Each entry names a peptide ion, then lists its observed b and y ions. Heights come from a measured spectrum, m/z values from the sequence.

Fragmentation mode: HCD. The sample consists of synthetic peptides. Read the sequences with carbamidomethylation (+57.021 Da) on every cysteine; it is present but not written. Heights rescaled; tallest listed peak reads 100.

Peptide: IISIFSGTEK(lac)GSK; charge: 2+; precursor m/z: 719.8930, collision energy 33
[
147.11,10 "y1"
227.18,43 "b2"
234.14,3 "y2"
291.17,11 "y3"
314.21,38 "b3"
427.29,5 "b4"
491.28,27 "y4"
506.75,3 "y9^2+"
620.32,9 "y5"
721.37,9 "y6"
778.39,37 "y7"
865.43,65 "y8"
1012.49,99 "y9"
1125.58,18 "y10"
1212.61,100 "y11"
1325.69,4 "y12"
]

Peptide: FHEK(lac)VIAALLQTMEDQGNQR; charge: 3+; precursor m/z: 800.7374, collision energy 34
[
143.07,3 "b2^2+"
175.12,24 "y1"
285.13,10 "b2"
303.18,8 "y2"
413.73,5 "b6^2+"
414.18,10 "b3"
417.22,7 "y3"
449.25,19 "b7^2+"
474.24,30 "y4"
484.76,19 "b8^2+"
541.31,5 "b9^2+"
602.30,43 "y5"
614.29,15 "b4"
713.36,31 "b5"
717.33,41 "y6"
826.45,28 "b6"
846.37,66 "y7"
897.48,41 "b7"
968.52,100 "b8"
977.41,45 "y8"
1078.46,64 "y9"
1081.60,66 "b9"
1194.69,14 "b10"
1206.52,31 "y10"
1319.60,11 "y11"
1432.68,4 "y12"
1503.72,3 "y13"
]

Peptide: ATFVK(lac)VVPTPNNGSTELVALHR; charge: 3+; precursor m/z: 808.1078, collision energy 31
[
173.09,6 "b2"
175.12,34 "y1"
310.18,2 "b5^2+"
312.18,27 "y2"
320.16,20 "b3"
354.73,5 "y6^2+"
419.23,16 "b4"
425.26,9 "y3"
496.30,24 "y4"
541.80,2 "y10^2+"
595.37,17 "y5"
619.34,17 "b5"
655.84,1 "y12^2+"
704.37,100 "y13^2+"
708.45,13 "y6"
718.41,10 "b6"
754.89,3 "y14^2+"
803.42,89 "y15^2+"
817.48,9 "b7"
837.49,6 "y7"
852.96,24 "y16^2+"
902.49,5 "y17^2+"
938.54,8 "y8"
1015.58,1 "b9"
1025.57,6 "y9"
1082.60,6 "y10"
1196.64,6 "y11"
1310.68,2 "y12"
1407.73,10 "y13"
1484.77,1 "b14"
1508.78,7 "y14"
1605.83,6 "y15"
]

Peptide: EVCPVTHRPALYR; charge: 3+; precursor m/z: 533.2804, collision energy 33
[
175.12,26 "y1"
229.12,3 "b2"
310.18,1 "y5^2+"
338.18,5 "y2"
388.23,2 "y6^2+"
389.15,1 "b3"
456.76,6 "y7^2+"
507.29,19 "y8^2+"
556.82,14 "y9^2+"
574.29,1 "b10^2+"
605.35,100 "y10^2+"
619.36,8 "y5"
685.36,51 "y11^2+"
734.90,3 "y12^2+"
]

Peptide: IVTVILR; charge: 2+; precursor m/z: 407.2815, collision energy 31
[
175.12,43 "y1"
213.16,16 "b2"
288.20,33 "y2"
301.21,9 "y5^2+"
314.21,13 "b3"
350.74,13 "y6^2+"
401.29,41 "y3"
413.28,11 "b4"
526.36,1 "b5"
601.40,100 "y5"
700.47,43 "y6"
]

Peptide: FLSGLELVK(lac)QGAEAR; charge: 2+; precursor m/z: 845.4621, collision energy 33
[
175.12,12 "y1"
246.16,24 "y2"
261.16,23 "b2"
348.19,6 "b3"
375.20,9 "y3"
405.21,12 "b4"
416.22,2 "y7^2+"
446.24,6 "y4"
465.75,1 "y8^2+"
503.26,39 "y5"
518.30,6 "b5"
631.32,39 "y6"
647.34,10 "b6"
658.37,2 "b12^2+"
758.41,2 "b14^2+"
760.42,5 "b7"
831.43,100 "y7"
859.49,1 "b8"
930.50,79 "y8"
1043.58,70 "y9"
1059.61,2 "b9"
1172.63,78 "y10"
1285.71,14 "y11"
1342.73,24 "y12"
1429.76,59 "y13"
1444.77,1 "b13"
1542.85,2 "y14"
]

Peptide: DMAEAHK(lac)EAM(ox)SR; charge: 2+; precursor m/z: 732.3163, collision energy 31
[
175.12,36 "y1"
247.07,53 "b2"
262.15,9 "y2"
318.11,37 "b3"
405.19,1 "y6^2+"
409.19,8 "y3"
447.15,31 "b4"
473.72,31 "y7^2+"
480.22,19 "y4"
509.24,18 "y8^2+"
518.19,16 "b5"
573.76,15 "y9^2+"
609.27,100 "y5"
609.28,100 "y10^2+"
655.25,27 "b6"
674.80,35 "y11^2+"
809.38,59 "y6"
855.37,10 "b7"
946.44,28 "y7"
984.41,15 "b8"
1017.48,14 "y8"
1055.45,17 "b9"
1146.52,20 "y9"
1202.48,1 "b10"
1217.56,7 "y10"
]

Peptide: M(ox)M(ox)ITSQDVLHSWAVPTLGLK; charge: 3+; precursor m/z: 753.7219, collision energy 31
[
147.11,38 "y1"
159.11,3 "y3^2+"
260.20,11 "y2"
295.08,78 "b2"
314.71,3 "y6^2+"
317.22,21 "y3"
408.16,29 "b3"
430.30,16 "y4"
509.21,6 "b4"
594.77,5 "b10^2+"
604.84,41 "y11^2+"
628.40,100 "y6"
638.29,5 "b11^2+"
661.39,4 "y12^2+"
710.92,3 "y13^2+"
727.47,20 "y7"
766.85,1 "b13^2+"
768.43,5 "y14^2+"
798.51,28 "y8"
816.38,7 "b14^2+"
832.46,13 "y15^2+"
839.33,1 "b7"
875.98,33 "y16^2+"
926.50,89 "y17^2+"
938.40,4 "b8"
983.04,40 "y18^2+"
984.59,36 "y9"
1051.48,9 "b9"
1056.56,3 "y19^2+"
1071.62,42 "y10"
1208.68,36 "y11"
1321.76,22 "y12"
1420.83,5 "y13"
1535.86,1 "y14"
1631.76,2 "b14"
]

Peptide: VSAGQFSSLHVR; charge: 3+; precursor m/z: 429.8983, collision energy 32
[
175.12,30 "y1"
187.11,47 "b2"
206.13,3 "y3^2+"
262.67,2 "y4^2+"
274.19,20 "y2"
306.18,2 "y5^2+"
349.70,9 "y6^2+"
411.25,38 "y3"
423.24,23 "y7^2+"
443.22,2 "b5"
487.26,4 "y8^2+"
507.75,10 "b10^2+"
515.78,43 "y9^2+"
524.33,29 "y4"
551.29,21 "y10^2+"
590.29,1 "b6"
594.81,26 "y11^2+"
611.36,50 "y5"
677.33,1 "b7"
698.39,98 "y6"
845.46,100 "y7"
973.52,8 "y8"
1014.50,4 "b10"
1030.54,17 "y9"
1101.58,1 "y10"
]

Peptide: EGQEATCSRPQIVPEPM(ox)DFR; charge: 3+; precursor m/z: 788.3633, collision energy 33
[
175.12,13 "y1"
187.07,4 "b2"
315.13,22 "b3"
322.19,94 "y2"
341.15,6 "y5^2+"
437.21,5 "y3"
444.17,8 "b4"
454.20,14 "y7^2+"
515.21,3 "b5"
681.30,35 "y5"
750.89,6 "y12^2+"
794.40,11 "y13^2+"
810.35,4 "y6"
907.40,100 "y7"
1006.47,11 "y8"
1119.55,3 "y9"
1344.66,8 "y11"
]

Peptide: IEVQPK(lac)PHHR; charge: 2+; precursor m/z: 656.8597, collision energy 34
[
175.12,6 "y1"
243.13,50 "b2"
312.18,6 "y2"
342.20,12 "b3"
422.23,18 "y6^2+"
449.24,2 "y3"
470.26,3 "b4"
486.26,1 "y7^2+"
535.80,2 "y8^2+"
546.29,28 "y4"
600.32,3 "y9^2+"
746.41,4 "y5"
843.46,100 "y6"
971.52,14 "y7"
1070.59,14 "y8"
1138.60,1 "b9"
1199.63,2 "y9"
]